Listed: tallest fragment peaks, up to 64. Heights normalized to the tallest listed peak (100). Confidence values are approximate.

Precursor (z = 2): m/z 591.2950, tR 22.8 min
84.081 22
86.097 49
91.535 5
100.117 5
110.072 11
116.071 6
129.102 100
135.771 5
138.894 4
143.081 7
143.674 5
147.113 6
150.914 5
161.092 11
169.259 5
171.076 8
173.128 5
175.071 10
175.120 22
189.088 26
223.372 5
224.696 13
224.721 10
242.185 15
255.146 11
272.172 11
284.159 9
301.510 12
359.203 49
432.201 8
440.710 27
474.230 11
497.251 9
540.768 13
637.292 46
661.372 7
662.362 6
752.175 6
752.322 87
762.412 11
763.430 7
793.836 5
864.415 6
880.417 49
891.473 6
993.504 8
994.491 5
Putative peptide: TSLKDYDSPR (confidence 99%)
Modifications: none; Theoretical neutral mass: 1180.5724 Da; Precursor mass error: +2.6 ppm; Share of listed intensity explained: 64%; Backbone bonds with an ion: 9 of 9; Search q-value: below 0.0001; Neutral mass: 1180.575 Da; Residues whose order the peaks leave open: none
Fragment matches:
* 84.081 = immonium K-NH3
* 86.097 = immonium L/I
* 161.092 = a2
* 171.076 = b2-H2O
* 175.120 = y1
* 189.088 = b2
* 242.185 = internal LK
* 255.146 = y2-NH3
* 272.172 = y2
* 284.159 = b3-H2O
* 359.203 = y3
* 432.201 = y7-NH3(2+)
* 440.710 = y7(2+)
* 474.230 = y4
* 497.251 = y8(2+)
* 540.768 = y9(2+)
* 637.292 = y5
* 752.322 = y6
* 880.417 = y7
* 993.504 = y8

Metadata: Biological source: Streptomyces peucetius subsp. caesius. Proteolysis: trypsin. Fragmentation: HCD; instrument: Q Exactive HF.